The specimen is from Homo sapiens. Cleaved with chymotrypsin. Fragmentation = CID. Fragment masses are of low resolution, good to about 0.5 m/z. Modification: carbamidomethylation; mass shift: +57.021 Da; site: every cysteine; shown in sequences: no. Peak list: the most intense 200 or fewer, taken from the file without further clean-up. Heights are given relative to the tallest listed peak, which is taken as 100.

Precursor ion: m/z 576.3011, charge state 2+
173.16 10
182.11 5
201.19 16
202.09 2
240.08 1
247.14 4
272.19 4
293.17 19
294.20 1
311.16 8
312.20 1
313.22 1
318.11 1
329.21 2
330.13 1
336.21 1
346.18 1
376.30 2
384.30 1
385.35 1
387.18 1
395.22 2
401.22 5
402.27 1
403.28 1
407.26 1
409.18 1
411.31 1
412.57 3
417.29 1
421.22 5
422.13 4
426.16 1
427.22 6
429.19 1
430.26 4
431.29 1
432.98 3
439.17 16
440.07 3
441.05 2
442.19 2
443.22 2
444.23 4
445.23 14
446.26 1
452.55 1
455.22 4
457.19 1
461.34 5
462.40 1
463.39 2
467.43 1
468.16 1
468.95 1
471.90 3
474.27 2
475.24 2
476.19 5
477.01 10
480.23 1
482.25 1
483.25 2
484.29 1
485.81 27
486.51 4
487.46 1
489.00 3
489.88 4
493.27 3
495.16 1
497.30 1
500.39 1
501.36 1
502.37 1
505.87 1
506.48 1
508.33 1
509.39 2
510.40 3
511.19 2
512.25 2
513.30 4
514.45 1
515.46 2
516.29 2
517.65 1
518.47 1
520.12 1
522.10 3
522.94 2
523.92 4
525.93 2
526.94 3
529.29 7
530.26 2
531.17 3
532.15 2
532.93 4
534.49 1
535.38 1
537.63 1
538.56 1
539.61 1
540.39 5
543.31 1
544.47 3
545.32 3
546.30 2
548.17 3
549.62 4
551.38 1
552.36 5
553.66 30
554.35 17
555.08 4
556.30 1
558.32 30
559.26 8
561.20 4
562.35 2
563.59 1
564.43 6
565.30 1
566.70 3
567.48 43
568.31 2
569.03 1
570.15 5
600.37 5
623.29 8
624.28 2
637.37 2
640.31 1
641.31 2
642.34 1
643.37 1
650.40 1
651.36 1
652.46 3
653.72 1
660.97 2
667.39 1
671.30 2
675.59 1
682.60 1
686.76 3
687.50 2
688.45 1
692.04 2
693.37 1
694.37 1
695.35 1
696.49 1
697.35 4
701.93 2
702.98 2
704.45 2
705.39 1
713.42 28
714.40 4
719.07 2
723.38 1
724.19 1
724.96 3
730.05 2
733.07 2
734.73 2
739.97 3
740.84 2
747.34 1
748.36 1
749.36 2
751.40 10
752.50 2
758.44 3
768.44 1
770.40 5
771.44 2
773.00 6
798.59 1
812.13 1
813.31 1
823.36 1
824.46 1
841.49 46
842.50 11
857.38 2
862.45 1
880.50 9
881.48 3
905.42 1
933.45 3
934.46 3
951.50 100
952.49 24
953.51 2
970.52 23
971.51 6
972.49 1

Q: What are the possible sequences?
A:
1. TVAEKALQEY - 99%

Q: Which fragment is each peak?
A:
173.16 → a2
182.11 → y1
201.19 → b2
272.19 → b3
293.17 → y2-H2O
311.16 → y2
401.22 → b4
402.27 → b4 isotope
439.17 → y3
440.07 → y3 isotope
485.81 → b9 2+
529.29 → b5
530.26 → b5 isotope
552.36 → y4
567.48 → precursor-H2O 2+
600.37 → b6
623.29 → y5
624.28 → y5 isotope
713.42 → b7
714.40 → b7 isotope
751.40 → y6
752.50 → y6 isotope
841.49 → b8
842.50 → b8 isotope
880.50 → y7
881.48 → y7 isotope
933.45 → y8-H2O
951.50 → y8
970.52 → b9
971.51 → b9 isotope

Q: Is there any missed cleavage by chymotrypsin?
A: 1 left uncut: after L7.